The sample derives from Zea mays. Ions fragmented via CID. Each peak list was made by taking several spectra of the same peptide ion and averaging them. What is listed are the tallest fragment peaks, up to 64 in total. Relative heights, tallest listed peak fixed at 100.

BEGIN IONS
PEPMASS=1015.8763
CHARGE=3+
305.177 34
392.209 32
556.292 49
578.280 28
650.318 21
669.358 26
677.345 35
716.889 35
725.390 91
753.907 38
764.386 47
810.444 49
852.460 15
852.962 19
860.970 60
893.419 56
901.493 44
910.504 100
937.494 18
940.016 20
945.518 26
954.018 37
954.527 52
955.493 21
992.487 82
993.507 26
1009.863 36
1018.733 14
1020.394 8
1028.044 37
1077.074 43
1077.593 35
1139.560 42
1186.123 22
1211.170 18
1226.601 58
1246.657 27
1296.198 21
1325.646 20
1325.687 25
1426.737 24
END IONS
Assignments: 910.504: b17 2+; 725.390: b13 2+; 992.487: y9; 860.970: b16 2+; 1226.601: y11; 893.419: y8; 954.527: b18 2+ 13C; 556.292: b5; 810.444: b15 2+; 764.386: y7; 901.493: b17-H2O 2+; 1077.074: b20 2+; 1139.560: y10; 753.907: b14 2+; 954.018: b18 2+; 1009.863: p-H2O 3+; 716.889: b13-NH3 2+; 677.345: y6; 1077.593: b20 2+ 13C; 305.177: y3; 392.209: y4; 578.280: y5; 945.518: b18-NH3 2+; 993.507: y9 13C; 1325.687: y12; 1426.737: y13; 852.962: b16-NH3 2+ 13C; 852.460: b16-NH3 2+
Putative peptide: VDLEVKPKPDNTIGLTVSFVESVWSSAK
Estimated confidence: very strong
Runners-up: none close
PTMs: none; Elemental formula: C138H221N33O44; Calculated mass: 3044.6070 Da; Stretches of unproven order: V1-V5, K6-I13, S26-K28